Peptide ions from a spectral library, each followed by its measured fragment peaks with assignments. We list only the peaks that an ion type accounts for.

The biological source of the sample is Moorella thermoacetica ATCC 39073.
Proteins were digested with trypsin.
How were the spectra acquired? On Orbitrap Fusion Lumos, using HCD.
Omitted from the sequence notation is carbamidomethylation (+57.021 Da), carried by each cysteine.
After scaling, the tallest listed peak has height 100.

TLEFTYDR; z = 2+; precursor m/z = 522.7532
120.081 15 F immonium, 136.076 21 Y immonium, 175.119 27 y1, 187.144 97 a2,
215.139 32 b2, 554.257 20 y4, 701.327 50 y5, 812.357 14 y6-H2O,
830.369 100 y6
Assignment confidence: high, 99%

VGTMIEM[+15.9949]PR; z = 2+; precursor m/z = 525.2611
129.103 11 a2, 157.097 26 b2, 175.119 9 y1, 205.101 15 TM-CO internal,
215.085 6 TM-H2O internal, 233.096 8 TM internal, 240.135 14 b3-H2O, 255.145 8 y2-NH3,
258.145 24 b3, 272.172 17 y2, 355.209 10 y3-CH4SO, 419.208 17 y3,
438.209 7 y7-H2O^2, 466.720 38 y8-H2O^2, 484.253 36 y4-CH4SO, 516.255 9 precursor-H2O^2,
548.250 76 y4, 597.336 52 y5-CH4SO, 661.335 100 y5, 728.377 32 y6-CH4SO,
792.375 44 y6, 829.424 13 y7-CH4SO, 886.446 34 y8-CH4SO, 893.423 12 y7,
932.437 10 y8-H2O, 950.444 41 y8
Assignment confidence: high, 99%